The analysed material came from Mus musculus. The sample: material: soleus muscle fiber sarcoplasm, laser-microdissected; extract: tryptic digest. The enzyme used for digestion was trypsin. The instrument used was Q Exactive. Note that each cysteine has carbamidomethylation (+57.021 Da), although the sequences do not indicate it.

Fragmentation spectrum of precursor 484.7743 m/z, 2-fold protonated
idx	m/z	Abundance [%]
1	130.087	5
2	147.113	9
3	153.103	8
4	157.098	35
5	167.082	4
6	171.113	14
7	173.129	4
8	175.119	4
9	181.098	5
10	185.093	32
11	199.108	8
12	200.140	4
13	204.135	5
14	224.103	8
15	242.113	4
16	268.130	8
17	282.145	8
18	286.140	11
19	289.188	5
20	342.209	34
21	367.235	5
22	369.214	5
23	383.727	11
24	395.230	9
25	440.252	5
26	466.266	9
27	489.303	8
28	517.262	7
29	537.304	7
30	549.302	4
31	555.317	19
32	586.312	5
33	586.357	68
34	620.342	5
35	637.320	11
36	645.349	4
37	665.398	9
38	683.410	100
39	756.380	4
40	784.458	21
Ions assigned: y1 147.113, y3 289.188, y5 489.303, y6 586.357, y7 683.410, y7 2+ 342.209, y8 784.458, b2 185.093, b3 286.140, y1-NH3 130.087, y2-H2O 200.140, y7-H2O 665.398, y8-H2O 2+ 383.727, b2-H2O 167.082, b3-H2O 268.130, a2 157.098, int. PT-CO 171.113, int. PT-H2O 181.098, int. PT 199.108, int. PPS 282.145, int. PSIA 369.214, int. PPSI 395.230, int. PSIAA 440.252, int. PPSIA 466.266, int. PPSIAA 537.304
Top candidate: SPTPPSIAAK (99%)
Modified residues: none
Chemical formula: C43H73N11O14
Precursor error: +0.2 ppm
Explained intensity: 82%
Bond coverage: 6 of 9
Source protein: Titin (Ttn, A2ASS6)
Position in protein: 264-273
Order not fixed by the main ion series: S1-P2, S6-I7